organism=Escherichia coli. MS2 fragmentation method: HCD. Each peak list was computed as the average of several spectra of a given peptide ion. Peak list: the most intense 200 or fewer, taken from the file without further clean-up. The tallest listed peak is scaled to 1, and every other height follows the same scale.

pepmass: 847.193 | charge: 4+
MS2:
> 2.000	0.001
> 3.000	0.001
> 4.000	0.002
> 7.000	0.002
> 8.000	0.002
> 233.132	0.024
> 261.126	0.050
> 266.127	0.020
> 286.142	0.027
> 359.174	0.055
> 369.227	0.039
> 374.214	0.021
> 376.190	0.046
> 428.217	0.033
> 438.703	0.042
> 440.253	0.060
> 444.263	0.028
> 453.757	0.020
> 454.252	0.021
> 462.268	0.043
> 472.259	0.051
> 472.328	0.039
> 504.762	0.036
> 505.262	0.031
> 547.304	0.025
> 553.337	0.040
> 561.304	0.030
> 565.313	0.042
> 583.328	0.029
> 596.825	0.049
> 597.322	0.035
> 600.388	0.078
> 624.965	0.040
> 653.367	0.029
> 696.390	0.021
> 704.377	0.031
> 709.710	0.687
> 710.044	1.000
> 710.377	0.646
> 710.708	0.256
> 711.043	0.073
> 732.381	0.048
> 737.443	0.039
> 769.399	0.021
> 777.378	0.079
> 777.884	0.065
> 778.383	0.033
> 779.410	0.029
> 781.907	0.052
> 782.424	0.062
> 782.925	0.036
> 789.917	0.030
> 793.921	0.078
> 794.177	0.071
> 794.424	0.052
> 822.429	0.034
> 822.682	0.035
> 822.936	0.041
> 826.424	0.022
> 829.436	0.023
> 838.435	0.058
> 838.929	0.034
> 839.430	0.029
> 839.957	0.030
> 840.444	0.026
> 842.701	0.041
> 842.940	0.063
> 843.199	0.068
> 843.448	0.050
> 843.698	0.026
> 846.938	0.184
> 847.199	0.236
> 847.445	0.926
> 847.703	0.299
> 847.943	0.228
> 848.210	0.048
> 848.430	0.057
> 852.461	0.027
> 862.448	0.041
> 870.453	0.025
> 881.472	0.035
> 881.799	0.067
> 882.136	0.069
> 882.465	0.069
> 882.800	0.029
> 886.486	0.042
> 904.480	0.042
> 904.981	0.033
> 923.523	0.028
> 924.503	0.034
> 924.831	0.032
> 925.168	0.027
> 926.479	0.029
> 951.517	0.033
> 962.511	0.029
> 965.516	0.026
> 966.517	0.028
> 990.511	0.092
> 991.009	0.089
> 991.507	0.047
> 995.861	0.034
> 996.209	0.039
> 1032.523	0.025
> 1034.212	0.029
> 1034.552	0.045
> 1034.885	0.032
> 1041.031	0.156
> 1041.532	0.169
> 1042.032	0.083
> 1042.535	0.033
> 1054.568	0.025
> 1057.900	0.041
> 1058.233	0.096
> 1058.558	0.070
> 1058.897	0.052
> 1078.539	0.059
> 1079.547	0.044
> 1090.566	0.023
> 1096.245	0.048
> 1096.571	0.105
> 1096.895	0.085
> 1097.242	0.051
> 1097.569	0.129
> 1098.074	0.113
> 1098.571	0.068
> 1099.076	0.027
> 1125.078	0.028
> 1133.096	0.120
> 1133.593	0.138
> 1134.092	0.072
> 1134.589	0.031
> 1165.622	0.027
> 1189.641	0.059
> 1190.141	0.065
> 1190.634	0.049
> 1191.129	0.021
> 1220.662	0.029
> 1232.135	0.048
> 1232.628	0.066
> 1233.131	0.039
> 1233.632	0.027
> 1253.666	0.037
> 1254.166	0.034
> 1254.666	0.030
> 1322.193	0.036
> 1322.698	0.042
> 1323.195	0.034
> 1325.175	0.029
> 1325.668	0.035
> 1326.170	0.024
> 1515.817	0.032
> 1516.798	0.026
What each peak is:
- 472.328: y4
- 600.388: y5
- 737.443: y6
- 369.227: y6++
- 923.523: y7
- 462.268: y7++
- 583.328: y9++
- 839.957: y13++
- 904.480: y14++
- 990.511: y16++
- 1041.031: y17++
- 1097.569: y18++
- 1133.096: y19++
- 1189.641: y20++
- 1253.666: y21++
- 1322.193: y22++
- 881.799: y22+++
- 924.503: y23+++
- 1034.212: y26+++
- 1057.900: y27+++
- 1096.245: y28+++
- 822.429: y28++++
- 286.142: b3
- 504.762: b9++
- 561.304: b10++
- 596.825: b11++
- 653.367: b12++
- 789.917: b15++
- 1232.135: b22++
- 1325.175: b23++
- 453.757: y7-NH3++
- 1032.523: y17-NH3++
- 862.448: b8-H2O
- 842.701: p-H2O++++
- 842.940: p-NH3++++
- 847.199: p++++
- 454.252: y7-NH3++ iso1
- 505.262: b9++ iso1
- 597.322: b11++ iso1
- 822.682: y28++++ iso1
- 822.936: y28++++ iso2
- 843.199: p-NH3++++ iso1
- 843.448: p-NH3++++ iso2
- 843.698: p-NH3++++ iso3
- 882.136: y22+++ iso1
- 882.465: y22+++ iso2
- 882.800: y22+++ iso3
- 904.981: y14++ iso1
- 924.831: y23+++ iso1
- 925.168: y23+++ iso2
- 991.009: y16++ iso1
- 991.507: y16++ iso2
- 1034.552: y26+++ iso1
- 1034.885: y26+++ iso2
- 1041.532: y17++ iso1
- 1042.032: y17++ iso2
- 1042.535: y17++ iso3
- 1058.233: y27+++ iso1
- 1058.558: y27+++ iso2
- 1058.897: y27+++ iso3
- 1096.571: y28+++ iso1
- 1096.895: y28+++ iso2
- 1097.242: y28+++ iso3
- 1098.074: y18++ iso1
- 1098.571: y18++ iso2
- 1099.076: y18++ iso3
- 1133.593: y19++ iso1
- 1134.092: y19++ iso2
- 1134.589: y19++ iso3
- 1190.141: y20++ iso1
- 1190.634: y20++ iso2
- 1191.129: y20++ iso3
- 1232.628: b22++ iso1
- 1233.131: b22++ iso2
- 1233.632: b22++ iso3
- 1254.166: y21++ iso1
- 1254.666: y21++ iso2
- 1322.698: y22++ iso1
- 1323.195: y22++ iso2
- 1325.668: b23++ iso1
- 1326.170: b23++ iso2
Best hit: VDADTLKHQLALTGDEDRLELEWHQALLR (99%)
Mods: none; Intensity explained: 40%; Backbone bonds with an ion: 18 of 28; Taxon: Escherichia coli; Order not shown by the fragments: D4-L6, G14-D15, D17-E20, L21-E22, A26-R29